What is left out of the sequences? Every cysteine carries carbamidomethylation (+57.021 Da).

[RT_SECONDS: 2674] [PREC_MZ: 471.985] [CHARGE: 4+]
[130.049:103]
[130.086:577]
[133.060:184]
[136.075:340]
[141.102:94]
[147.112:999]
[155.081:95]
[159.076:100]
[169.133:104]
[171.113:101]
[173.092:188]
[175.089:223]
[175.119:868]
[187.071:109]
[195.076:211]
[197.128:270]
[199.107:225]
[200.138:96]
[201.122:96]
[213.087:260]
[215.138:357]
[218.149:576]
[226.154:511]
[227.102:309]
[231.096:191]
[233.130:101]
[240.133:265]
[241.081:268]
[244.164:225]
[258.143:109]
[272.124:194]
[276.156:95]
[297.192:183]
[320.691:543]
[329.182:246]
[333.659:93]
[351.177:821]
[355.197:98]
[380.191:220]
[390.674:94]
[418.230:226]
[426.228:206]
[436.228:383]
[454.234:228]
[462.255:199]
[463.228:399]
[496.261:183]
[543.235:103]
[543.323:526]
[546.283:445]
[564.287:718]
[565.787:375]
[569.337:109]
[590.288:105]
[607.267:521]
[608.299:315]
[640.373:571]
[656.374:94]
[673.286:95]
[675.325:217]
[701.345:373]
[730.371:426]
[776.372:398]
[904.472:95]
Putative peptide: EEAPKAEPEKTEGAAEAK
Assignment confidence: 0.90
PTMs: none
Calculated mass: 1883.9113 Da
Matched intensity: 31%
Bonds covered: 8 of 17
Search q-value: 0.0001
Protein match: Brain abundant membrane attached signal protein 1 (BASP1, H9ERL9)
Residues: 80-97
Measured neutral mass: 1883.911 Da
Stretches of unproven order: E1-E7, P8-E9, G13-A14, A15-E16
Matched peaks: 147.11 (y1), 218.15 (y2), 418.23 (y4), 546.28 (y6), 675.33 (y7), 776.37 (y8), 904.47 (y9), 565.79 (y11^2), 130.09 (y1-NH3), 200.14 (y2-H2O), 201.12 (y2-NH3), 329.18 (y3-H2O), 241.08 (b2-H2O), 608.30 (b6-H2O), 231.10 (a2), 272.12 (internal-AAE), 297.19 (internal-APK), 355.20 (internal-PEK)

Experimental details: Species in the dataset: Macaca mulatta and Rattus norvegicus. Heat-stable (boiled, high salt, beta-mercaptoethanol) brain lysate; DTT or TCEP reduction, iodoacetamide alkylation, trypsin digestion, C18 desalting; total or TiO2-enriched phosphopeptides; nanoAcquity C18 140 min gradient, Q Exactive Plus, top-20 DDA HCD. Recorded for this sample: material: dorsolateral prefrontal cortex; time: 15.5 years of age; age group: young; extract: heat-stable fraction, total lysate (unenriched). The sample was digested using trypsin.